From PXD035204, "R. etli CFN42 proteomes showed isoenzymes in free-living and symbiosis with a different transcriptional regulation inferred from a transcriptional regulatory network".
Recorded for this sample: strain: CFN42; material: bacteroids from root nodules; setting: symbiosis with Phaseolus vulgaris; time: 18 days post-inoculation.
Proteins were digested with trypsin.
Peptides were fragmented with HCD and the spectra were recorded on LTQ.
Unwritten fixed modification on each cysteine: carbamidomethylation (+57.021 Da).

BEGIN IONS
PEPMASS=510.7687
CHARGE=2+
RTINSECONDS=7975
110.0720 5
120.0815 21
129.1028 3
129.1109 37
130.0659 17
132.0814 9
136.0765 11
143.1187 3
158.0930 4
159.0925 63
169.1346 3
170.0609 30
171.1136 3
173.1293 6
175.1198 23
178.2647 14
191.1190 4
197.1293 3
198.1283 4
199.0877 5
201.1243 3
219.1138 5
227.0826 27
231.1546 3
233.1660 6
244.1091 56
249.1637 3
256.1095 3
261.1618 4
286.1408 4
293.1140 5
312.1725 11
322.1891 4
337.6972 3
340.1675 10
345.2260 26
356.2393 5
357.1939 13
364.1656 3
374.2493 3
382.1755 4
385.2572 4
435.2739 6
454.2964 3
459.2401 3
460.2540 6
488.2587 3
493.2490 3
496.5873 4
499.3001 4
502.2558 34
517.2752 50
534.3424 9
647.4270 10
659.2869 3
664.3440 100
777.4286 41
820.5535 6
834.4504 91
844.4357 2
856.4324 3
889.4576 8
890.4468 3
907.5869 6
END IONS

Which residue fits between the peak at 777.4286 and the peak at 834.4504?
Peak-to-peak difference 57.0218; matches glycine (G), residue mass 57.0215.

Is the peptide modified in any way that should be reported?
Modifications to report: none.

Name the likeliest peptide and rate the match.
WGLFGDAVR - 99%

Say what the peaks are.
mz,ion
120.0815,immonium F
143.1187,int. GL-CO
158.0930,y1-NH3
159.0925,immonium W
171.1136,int. GL
175.1198,y1
233.1660,int. LF-CO
244.1091,b2
261.1618,int. LF
286.1408,int. DAV
345.2260,y3
357.1939,b3
460.2540,y4
502.2558,precursor-NH3 2+
517.2752,y5
664.3440,y6
777.4286,y7
834.4504,y8